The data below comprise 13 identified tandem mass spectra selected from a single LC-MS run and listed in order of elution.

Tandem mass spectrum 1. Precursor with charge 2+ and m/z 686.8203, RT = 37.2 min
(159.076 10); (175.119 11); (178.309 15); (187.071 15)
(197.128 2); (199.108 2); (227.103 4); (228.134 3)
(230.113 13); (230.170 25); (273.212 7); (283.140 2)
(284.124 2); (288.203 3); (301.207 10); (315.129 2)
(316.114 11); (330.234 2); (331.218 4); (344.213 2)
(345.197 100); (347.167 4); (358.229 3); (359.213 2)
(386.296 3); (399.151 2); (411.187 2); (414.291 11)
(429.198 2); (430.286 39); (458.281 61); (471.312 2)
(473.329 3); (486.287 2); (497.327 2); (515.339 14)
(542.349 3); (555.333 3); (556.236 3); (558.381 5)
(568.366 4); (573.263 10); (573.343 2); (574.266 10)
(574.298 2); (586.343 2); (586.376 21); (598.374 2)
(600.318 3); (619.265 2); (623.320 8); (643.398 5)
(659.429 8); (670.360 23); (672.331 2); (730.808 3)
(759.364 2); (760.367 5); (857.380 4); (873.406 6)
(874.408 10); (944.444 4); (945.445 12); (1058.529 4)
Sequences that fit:
#1 DAELANSVPEGDR [90%]
Precursor mass error: -0.4 ppm | Cleavages seen: 9 of 12 | Order not shown by the fragments: D1-A2, P9-E10, G11-D12
Ions assigned: 175.12: y1; 347.17: y3; 573.26: y5; 672.33: y6; 759.36: y7; 873.41: y8; 944.44: y9; 187.07: b2; 316.11: b3; 429.20: b4; 556.24: y5-NH3; 411.19: b4-H2O; 159.08: a2

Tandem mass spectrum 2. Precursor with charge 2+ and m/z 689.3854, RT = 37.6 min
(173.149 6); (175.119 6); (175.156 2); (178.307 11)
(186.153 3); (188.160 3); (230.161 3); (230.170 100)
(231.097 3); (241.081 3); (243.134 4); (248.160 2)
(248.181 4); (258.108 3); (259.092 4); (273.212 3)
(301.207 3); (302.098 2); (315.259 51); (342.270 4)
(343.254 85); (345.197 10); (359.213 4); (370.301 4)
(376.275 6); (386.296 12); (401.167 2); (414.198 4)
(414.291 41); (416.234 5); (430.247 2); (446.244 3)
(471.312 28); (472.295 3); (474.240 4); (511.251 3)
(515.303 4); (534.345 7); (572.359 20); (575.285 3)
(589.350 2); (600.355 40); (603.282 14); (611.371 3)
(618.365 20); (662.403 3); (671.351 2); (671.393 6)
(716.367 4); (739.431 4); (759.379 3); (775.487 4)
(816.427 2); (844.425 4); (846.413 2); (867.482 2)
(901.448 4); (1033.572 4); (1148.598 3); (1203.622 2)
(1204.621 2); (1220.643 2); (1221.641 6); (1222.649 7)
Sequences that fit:
#1 [TMT6plex]-DEEIQGTK[TMT6plex] [90%]
Precursor mass error: +0.7 ppm | Cleavages seen: 7 of 7 | Order not shown by the fragments: none
Ions assigned: 376.28: y1; 534.35: y3; 662.40: y4; 775.49: y5; 1033.57: y7; 345.20: b1; 474.24: b2; 603.28: b3; 716.37: b4; 844.43: b5; 901.45: b6; 446.24: a2; 575.29: a3; 816.43: a5; 230.17: tag ion

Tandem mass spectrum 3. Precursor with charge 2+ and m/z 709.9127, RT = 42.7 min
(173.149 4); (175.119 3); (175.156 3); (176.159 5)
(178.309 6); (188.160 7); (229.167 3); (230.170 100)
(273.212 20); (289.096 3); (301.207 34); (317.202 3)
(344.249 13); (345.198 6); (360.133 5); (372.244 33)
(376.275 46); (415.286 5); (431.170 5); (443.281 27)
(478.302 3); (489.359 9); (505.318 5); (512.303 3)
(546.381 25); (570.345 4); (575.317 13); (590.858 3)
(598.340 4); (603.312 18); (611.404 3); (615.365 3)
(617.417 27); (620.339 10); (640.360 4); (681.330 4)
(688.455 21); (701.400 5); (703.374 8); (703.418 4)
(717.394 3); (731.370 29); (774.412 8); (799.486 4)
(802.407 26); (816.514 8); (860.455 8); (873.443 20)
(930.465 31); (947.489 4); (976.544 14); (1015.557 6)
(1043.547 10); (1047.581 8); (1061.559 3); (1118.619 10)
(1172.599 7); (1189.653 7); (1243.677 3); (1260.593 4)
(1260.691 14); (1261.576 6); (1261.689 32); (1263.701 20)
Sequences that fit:
#1 [TMT6plex]-AAAC[Carbamidomethyl]QAAGIK[TMT6plex] [99%]
Precursor mass error: -0.6 ppm | Cleavages seen: 9 of 9 | Order not shown by the fragments: none
Ions assigned: 376.28: y1; 489.36: y2; 546.38: y3; 617.42: y4; 688.46: y5; 816.51: y6; 976.54: y7; 1047.58: y8; 1118.62: y9; 301.21: b1; 372.24: b2; 443.28: b3; 603.31: b4; 731.37: b5; 802.41: b6; 873.44: b7; 930.47: b8; 1043.55: b9; 799.49: y6-NH3; 273.21: a1; 344.25: a2; 415.29: a3; 575.32: a4; 703.37: a5; 774.41: a6; 1015.56: a9; 701.40: parent-NH3^2+; 289.10: int(C[Carbamidomethyl]Q); 360.13: int(AC[Carbamidomethyl]Q); 431.17: int(AAC[Carbamidomethyl]Q); 230.17: tag ion

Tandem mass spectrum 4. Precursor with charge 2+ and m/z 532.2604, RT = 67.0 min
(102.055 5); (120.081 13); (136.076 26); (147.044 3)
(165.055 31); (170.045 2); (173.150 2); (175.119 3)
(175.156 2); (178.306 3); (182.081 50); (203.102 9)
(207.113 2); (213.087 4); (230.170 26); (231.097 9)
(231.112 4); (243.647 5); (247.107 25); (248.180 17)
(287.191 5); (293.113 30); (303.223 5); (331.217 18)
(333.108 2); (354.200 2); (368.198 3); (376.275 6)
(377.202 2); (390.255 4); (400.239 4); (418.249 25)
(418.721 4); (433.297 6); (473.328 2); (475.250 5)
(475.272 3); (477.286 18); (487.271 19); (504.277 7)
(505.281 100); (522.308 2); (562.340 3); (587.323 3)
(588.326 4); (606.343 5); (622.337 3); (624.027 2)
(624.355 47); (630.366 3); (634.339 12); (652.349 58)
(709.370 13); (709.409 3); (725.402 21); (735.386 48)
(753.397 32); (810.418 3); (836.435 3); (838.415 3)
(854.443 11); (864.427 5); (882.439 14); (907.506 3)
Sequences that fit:
#1 [TMT6plex]-TSSFTEY [99%]
Precursor mass error: -0.9 ppm | Cleavages seen: 6 of 6 | Order not shown by the fragments: none
Ions assigned: 182.08: y1; 331.22: b1; 418.25: b2; 505.28: b3; 652.35: b4; 753.40: b5; 882.44: b6; 293.11: y2-H2O; 400.24: b2-H2O; 487.27: b3-H2O; 634.34: b4-H2O; 735.39: b5-H2O; 864.43: b6-H2O; 303.22: a1; 390.26: a2; 477.29: a3; 624.36: a4; 725.40: a5; 854.44: a6; 203.10: int(TE-CO); 213.09: int(TE-H2O); 231.10: int(TE); 102.06: imm E; 120.08: imm F; 136.08: imm Y; 230.17: tag ion

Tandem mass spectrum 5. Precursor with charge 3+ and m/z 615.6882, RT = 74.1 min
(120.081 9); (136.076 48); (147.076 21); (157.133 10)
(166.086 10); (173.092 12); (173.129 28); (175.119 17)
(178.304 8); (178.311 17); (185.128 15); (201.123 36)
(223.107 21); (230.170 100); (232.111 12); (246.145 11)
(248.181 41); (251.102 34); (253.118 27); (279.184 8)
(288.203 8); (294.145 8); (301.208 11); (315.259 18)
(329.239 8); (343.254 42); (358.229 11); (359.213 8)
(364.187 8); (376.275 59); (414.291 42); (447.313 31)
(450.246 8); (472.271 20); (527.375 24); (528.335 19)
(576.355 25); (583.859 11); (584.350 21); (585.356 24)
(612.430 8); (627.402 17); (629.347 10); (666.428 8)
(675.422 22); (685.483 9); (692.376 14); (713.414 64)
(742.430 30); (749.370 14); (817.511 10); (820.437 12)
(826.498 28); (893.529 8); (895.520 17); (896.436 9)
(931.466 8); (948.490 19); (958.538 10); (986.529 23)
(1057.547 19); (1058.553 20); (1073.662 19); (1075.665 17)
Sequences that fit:
#1 [TMT6plex]-QGLVDGGSNIVEAK[TMT6plex] [99%]
Precursor mass error: +1.0 ppm | Cleavages seen: 9 of 13 | Order not shown by the fragments: G2-L3, G6-N9
Ions assigned: 376.28: y1; 447.31: y2; 576.36: y3; 675.42: y4; 358.23: b1; 528.34: b3; 627.40: b4; 742.43: b5; 1057.55: b9; 230.17: tag ion; 1058.55: b9 isotope

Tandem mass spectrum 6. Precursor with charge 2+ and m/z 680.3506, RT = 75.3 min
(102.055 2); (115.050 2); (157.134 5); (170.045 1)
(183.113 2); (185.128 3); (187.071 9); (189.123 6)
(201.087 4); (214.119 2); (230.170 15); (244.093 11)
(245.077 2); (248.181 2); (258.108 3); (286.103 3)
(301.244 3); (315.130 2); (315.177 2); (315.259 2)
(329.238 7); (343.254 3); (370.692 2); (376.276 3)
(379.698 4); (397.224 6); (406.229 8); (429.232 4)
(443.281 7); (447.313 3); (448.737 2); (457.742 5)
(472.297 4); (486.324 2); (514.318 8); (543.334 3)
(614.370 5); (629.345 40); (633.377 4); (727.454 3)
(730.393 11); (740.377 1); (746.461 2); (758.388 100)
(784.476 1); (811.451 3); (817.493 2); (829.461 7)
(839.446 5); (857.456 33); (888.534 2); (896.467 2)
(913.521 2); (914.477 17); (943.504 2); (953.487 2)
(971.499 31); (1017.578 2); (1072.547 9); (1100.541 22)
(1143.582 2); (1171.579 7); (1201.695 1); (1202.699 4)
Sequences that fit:
#1 [TMT6plex]-VNADEVGGEALG [99%]
Precursor mass error: -1.0 ppm | Cleavages seen: 10 of 11 | Order not shown by the fragments: L11-G12
Ions assigned: 189.12: y2; 329.24: b1; 443.28: b2; 514.32: b3; 629.35: b4; 758.39: b5; 857.46: b6; 914.48: b7; 971.50: b8; 1100.54: b9; 1171.58: b10; 740.38: b5-H2O; 839.45: b6-H2O; 896.47: b7-H2O; 953.49: b8-H2O; 301.24: a1; 486.32: a3; 730.39: a5; 829.46: a6; 943.50: a8; 1072.55: a9; 1143.58: a10; 115.05: int(GG); 157.13: int(AL-CO); 185.13: int(AL); 187.07: int(AD); 201.09: int(EA); 214.12: int(VGG); 244.09: int(GGE); 245.08: int(DE); 258.11: int(GEA); 315.13: int(GGEA); 102.06: imm E; 230.17: tag ion

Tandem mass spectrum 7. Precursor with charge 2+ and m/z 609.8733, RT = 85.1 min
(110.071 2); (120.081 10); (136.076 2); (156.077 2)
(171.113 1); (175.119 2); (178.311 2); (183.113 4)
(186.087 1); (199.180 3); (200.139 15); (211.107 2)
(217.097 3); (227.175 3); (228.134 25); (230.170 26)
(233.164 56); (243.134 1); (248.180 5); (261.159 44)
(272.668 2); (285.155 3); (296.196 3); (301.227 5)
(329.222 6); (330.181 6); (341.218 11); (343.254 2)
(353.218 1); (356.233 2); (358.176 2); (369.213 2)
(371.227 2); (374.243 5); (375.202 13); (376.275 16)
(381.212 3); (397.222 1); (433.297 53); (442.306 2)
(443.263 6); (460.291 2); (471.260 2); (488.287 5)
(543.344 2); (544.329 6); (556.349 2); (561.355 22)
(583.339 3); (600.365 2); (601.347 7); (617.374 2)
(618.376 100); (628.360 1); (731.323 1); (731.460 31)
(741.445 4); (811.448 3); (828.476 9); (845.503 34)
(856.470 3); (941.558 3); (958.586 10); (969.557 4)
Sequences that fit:
#1 FLINLGQGK[TMT6plex] [99%]
Precursor mass error: -1.2 ppm | Cleavages seen: 7 of 8 | Order not shown by the fragments: F1-L2
Ions assigned: 376.28: y1; 433.30: y2; 561.36: y3; 618.38: y4; 731.46: y5; 845.50: y6; 958.59: y7; 261.16: b2; 374.24: b3; 488.29: b4; 543.34: y3-H2O; 544.33: y3-NH3; 600.37: y4-H2O; 601.35: y4-NH3; 828.48: y6-NH3; 941.56: y7-NH3; 356.23: b3-H2O; 471.26: b4-NH3; 233.16: a2; 460.29: a4; 171.11: int(LG); 186.09: int(GQ); 199.18: int(LI-CO); 200.14: int(IN-CO); 227.18: int(LI); 228.13: int(IN); 285.16: int(NLG); 341.22: int(LIN); 120.08: imm F; 230.17: tag ion

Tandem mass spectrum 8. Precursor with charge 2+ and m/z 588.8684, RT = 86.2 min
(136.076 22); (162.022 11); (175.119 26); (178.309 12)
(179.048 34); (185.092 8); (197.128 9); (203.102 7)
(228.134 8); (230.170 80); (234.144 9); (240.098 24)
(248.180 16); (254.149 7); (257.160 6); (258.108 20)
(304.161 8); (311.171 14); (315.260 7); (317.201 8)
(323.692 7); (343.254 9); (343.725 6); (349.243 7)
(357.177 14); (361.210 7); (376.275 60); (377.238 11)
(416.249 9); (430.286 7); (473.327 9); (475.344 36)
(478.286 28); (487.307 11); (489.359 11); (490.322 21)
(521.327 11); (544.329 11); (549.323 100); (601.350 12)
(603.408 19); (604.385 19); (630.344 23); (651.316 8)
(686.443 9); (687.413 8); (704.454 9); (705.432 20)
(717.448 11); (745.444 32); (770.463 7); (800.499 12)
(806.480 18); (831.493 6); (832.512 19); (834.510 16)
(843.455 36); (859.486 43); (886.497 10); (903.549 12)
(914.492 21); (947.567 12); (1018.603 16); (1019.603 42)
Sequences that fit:
#1 [TMT6plex]-FLLTQAVR [90%]
Precursor mass error: -0.6 ppm | Cleavages seen: 7 of 7 | Order not shown by the fragments: none
Ions assigned: 175.12: y1; 687.41: y6; 800.50: y7; 377.24: b1; 490.32: b2; 603.41: b3; 704.45: b4; 832.51: b5; 903.55: b6; 257.16: y2-NH3; 686.44: b4-H2O; 349.24: a1; 230.17: tag ion

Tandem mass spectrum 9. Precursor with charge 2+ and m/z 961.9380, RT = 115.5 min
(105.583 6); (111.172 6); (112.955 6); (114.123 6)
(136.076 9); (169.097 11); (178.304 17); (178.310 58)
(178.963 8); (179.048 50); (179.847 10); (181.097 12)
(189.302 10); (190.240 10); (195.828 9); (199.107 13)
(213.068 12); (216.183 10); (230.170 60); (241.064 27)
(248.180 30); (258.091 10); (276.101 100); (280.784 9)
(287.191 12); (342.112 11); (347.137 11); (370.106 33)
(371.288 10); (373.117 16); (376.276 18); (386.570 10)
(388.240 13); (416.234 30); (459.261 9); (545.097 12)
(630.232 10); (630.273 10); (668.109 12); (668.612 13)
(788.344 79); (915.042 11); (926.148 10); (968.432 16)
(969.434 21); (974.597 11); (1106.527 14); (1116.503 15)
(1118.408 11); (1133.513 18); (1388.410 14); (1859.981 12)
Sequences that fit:
#1 [TMT6plex]-GEPC[Carbamidomethyl]DPTFILGC[Carbamidomethyl]APC[Carbamidomethyl] [99%]
Precursor mass error: +2.0 ppm | Cleavages seen: 7 of 14 | Order not shown by the fragments: P3-D5, P6-F8, I9-C12
Ions assigned: 179.05: y1; 276.10: y2; 347.14: y3; 287.19: b1; 416.23: b2; 788.34: b5; 1133.51: b8; 258.09: y2-H2O; 968.43: b7-H2O; 388.24: a2; 373.12: int(PC[Carbamidomethyl]D); 459.26: int(PTFI); 230.17: tag ion

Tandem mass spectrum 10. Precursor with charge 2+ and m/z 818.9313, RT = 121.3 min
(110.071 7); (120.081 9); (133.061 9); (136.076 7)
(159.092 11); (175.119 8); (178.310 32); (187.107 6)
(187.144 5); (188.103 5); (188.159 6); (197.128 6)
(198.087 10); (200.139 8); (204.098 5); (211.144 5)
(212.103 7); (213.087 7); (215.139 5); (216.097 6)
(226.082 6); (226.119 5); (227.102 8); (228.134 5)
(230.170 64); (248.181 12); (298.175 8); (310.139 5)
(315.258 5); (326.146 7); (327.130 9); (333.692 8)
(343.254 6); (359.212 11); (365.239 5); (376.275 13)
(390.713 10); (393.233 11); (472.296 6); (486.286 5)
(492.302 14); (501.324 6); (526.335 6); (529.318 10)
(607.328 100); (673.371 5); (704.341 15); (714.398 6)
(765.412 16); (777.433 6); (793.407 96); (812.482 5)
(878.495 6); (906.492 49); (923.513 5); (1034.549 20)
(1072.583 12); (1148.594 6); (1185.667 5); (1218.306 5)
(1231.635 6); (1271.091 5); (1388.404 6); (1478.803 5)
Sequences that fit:
#1 [TMT6plex]-YVDWIQNTIAAN [99%]
Precursor mass error: +1.3 ppm | Cleavages seen: 9 of 11 | Order not shown by the fragments: T8-A10
Ions assigned: 133.06: y1; 204.10: y2; 393.23: b1; 492.30: b2; 607.33: b3; 793.41: b4; 906.49: b5; 1034.55: b6; 1148.59: b7; 1231.64: b8-H2O; 365.24: a1; 765.41: a4; 878.50: a5; 187.14: int(TI-CO); 188.10: int(NT-CO); 197.13: int(TI-H2O); 198.09: int(NT-H2O); 215.14: int(TI); 216.10: int(NT); 136.08: imm Y; 159.09: imm W; 230.17: tag ion

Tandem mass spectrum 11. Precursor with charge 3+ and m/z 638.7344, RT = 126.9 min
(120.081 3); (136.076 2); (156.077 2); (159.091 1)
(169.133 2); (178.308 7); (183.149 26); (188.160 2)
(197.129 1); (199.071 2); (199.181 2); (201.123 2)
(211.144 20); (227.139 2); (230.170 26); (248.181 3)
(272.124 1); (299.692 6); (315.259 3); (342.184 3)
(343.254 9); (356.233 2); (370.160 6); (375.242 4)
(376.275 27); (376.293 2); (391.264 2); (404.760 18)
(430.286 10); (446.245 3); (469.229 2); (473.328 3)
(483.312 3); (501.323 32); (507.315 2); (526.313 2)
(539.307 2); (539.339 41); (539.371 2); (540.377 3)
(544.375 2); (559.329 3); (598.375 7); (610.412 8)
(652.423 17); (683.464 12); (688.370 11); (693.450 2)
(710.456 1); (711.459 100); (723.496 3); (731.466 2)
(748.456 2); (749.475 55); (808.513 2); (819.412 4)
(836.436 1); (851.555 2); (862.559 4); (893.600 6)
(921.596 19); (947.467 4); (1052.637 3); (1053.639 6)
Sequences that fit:
#1 [TMT6plex]-LSAPLPIMLPLYK[TMT6plex] [99%]
Precursor mass error: -0.8 ppm | Cleavages seen: 12 of 12 | Order not shown by the fragments: none
Ions assigned: 376.28: y1; 539.34: y2; 652.42: y3; 749.48: y4; 375.24: y4^2+; 862.56: y5; 343.25: b1; 430.29: b2; 501.32: b3; 598.38: b4; 711.46: b5; 808.51: b6; 921.60: b7; 1052.64: b8; 731.47: y4-H2O; 483.31: b3-H2O; 693.45: b5-H2O; 315.26: a1; 473.33: a3; 683.46: a5; 893.60: a7; 183.15: int(PL-CO); 211.14: int(PL); 342.18: int(PIM); 136.08: imm Y; 230.17: tag ion

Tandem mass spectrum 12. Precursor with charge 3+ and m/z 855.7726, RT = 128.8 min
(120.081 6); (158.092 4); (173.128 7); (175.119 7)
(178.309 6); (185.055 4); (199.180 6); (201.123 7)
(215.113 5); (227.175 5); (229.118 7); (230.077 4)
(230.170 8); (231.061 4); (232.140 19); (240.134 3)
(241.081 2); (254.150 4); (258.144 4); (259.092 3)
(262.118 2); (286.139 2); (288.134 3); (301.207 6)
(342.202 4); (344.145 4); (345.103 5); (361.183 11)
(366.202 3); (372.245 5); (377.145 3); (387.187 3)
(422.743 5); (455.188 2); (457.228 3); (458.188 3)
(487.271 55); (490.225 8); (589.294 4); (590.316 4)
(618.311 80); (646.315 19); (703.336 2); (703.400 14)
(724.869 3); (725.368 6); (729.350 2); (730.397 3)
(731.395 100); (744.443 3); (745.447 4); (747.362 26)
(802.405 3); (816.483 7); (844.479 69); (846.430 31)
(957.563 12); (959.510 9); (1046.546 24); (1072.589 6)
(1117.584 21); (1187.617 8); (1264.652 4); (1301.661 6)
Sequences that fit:
#1 [TMT6plex]-AADMILLDDNFASIVTGVEEGR [99%]
Precursor mass error: -1.4 ppm | Cleavages seen: 21 of 21 | Order not shown by the fragments: none
Ions assigned: 175.12: y1; 232.14: y2; 361.18: y3; 490.23: y4; 589.29: y5; 646.32: y6; 747.36: y7; 846.43: y8; 959.51: y9; 1046.55: y10; 1117.58: y11; 1264.65: y12; 301.21: b1; 372.25: b2; 487.27: b3; 618.31: b4; 731.40: b5; 844.48: b6; 957.56: b7; 1072.59: b8; 1187.62: b9; 1301.66: b10; 158.09: y1-NH3; 215.11: y2-NH3; 729.35: y7-H2O; 590.32: a4; 703.40: a5; 816.48: a6; 173.13: int(SI-CO); 199.18: int(IL-CO); 201.12: int(SI); 227.18: int(IL); 229.12: int(LD); 230.08: int(DN); 231.06: int(DD); 240.13: int(VTG-H2O); 241.08: int(EE-H2O); 258.14: int(VTG); 259.09: int(EE); 262.12: int(NF); 286.14: int(GVE); 342.20: int(LLD); 344.15: int(LDD); 345.10: int(DDN); 377.15: int(DNF); 387.19: int(TGVE); 457.23: int(LLDD); 458.19: int(LDDN); 120.08: imm F; 230.17: tag ion

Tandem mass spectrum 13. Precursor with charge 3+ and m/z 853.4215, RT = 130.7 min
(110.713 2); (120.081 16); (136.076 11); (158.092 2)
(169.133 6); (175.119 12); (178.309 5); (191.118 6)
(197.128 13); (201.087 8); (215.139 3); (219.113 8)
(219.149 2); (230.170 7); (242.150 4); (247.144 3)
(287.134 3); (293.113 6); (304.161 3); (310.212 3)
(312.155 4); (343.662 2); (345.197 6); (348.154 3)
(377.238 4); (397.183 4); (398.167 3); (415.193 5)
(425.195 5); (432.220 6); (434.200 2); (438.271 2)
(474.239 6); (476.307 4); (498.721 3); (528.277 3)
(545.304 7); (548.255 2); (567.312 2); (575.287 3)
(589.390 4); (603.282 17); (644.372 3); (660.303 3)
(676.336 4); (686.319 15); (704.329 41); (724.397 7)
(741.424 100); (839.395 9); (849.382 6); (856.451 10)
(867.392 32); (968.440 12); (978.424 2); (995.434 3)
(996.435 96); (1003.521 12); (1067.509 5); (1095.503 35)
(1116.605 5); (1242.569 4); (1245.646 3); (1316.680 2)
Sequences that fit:
#1 [TMT6plex]-DEETYEVFAELFDPVIQER [99%]
Precursor mass error: -0.0 ppm | Cleavages seen: 18 of 18 | Order not shown by the fragments: none
Ions assigned: 175.12: y1; 304.16: y2; 432.22: y3; 545.30: y4; 644.37: y5; 741.42: y6; 856.45: y7; 1003.52: y8; 1116.61: y9; 1245.65: y10; 1316.68: y11; 345.20: b1; 474.24: b2; 603.28: b3; 704.33: b4; 867.39: b5; 996.44: b6; 1095.50: b7; 1242.57: b8; 158.09: y1-NH3; 287.13: y2-NH3; 415.19: y3-NH3; 528.28: y4-NH3; 724.40: y6-NH3; 686.32: b4-H2O; 849.38: b5-H2O; 978.42: b6-H2O; 575.29: a3; 676.34: a4; 839.40: a5; 968.44: a6; 1067.51: a7; 169.13: int(PV-CO); 191.12: int(FA-CO); 197.13: int(PV); 201.09: int(AE); 219.11: int(FA); 219.15: int(VF-CO); 242.15: int(IQ); 247.14: int(VF); 293.11: int(YE); 310.21: int(PVI); 312.16: int(DPV); 348.15: int(FAE); 438.27: int(PVIQ); 567.31: int(PVIQE); 120.08: imm F; 136.08: imm Y; 230.17: tag ion

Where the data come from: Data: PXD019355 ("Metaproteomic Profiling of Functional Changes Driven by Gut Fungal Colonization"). Biological source: Mus musculus. Sample conditions: material: jejunal tissue. Protein digestion was performed with trypsin. Setup: Orbitrap Fusion Lumos, HCD.